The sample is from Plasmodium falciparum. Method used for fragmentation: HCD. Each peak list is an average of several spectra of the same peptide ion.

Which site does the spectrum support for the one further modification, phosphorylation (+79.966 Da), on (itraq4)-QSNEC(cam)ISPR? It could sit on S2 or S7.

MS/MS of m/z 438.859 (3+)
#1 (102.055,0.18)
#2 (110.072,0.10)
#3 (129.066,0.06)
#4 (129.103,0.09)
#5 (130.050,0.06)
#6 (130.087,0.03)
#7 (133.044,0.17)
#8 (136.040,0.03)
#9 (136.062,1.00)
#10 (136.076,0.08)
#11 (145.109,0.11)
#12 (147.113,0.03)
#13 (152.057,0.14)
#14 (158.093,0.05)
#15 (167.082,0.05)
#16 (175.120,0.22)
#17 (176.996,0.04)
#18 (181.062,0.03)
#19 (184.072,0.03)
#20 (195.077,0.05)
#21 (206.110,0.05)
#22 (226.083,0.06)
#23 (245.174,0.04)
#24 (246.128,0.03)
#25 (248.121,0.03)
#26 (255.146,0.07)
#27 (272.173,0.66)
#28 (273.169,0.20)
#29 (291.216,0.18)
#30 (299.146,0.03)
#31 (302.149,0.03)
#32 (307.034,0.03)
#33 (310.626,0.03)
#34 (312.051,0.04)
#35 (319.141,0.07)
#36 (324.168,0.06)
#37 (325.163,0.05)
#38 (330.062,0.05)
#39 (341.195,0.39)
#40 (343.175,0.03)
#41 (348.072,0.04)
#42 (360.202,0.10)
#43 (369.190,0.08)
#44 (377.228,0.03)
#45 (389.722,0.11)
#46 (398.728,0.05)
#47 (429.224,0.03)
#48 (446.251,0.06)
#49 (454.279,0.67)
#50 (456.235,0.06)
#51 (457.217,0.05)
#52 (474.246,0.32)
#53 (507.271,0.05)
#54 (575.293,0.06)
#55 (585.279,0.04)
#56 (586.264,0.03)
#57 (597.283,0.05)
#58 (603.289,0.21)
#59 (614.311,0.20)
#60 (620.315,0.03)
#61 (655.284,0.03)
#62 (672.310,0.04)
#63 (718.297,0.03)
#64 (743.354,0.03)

The modification lies on S7, hence (itraq4)-QSNEC(cam)IS(ph)PR. Agreement with b2 at 360.202, b3 at 474.246 and b4 at 603.289 is found for S7 but not for S2.

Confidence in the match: very strong
Annotated peaks: 102.055 (Imm-E) | 133.044 (Imm-C(cam)) | 145.109 (whole tag) | 158.093 (y1-NH3) | 175.120 (y1) | 245.174 (a1) | 255.146 (y2-NH3) | 272.173 (y2) | 273.169 (b1) | 341.195 (y3-H3PO4) | 343.175 (b2-NH3) | 360.202 (b2) | 446.251 (a3) | 454.279 (y4-H3PO4) | 456.235 (b3-H2O) | 457.217 (b3-NH3) | 474.246 (b3) | 575.293 (a4) | 585.279 (b4-H2O) | 586.264 (b4-NH3) | 603.289 (b4) | 614.311 (y5-H3PO4) | 743.354 (y6-H3PO4)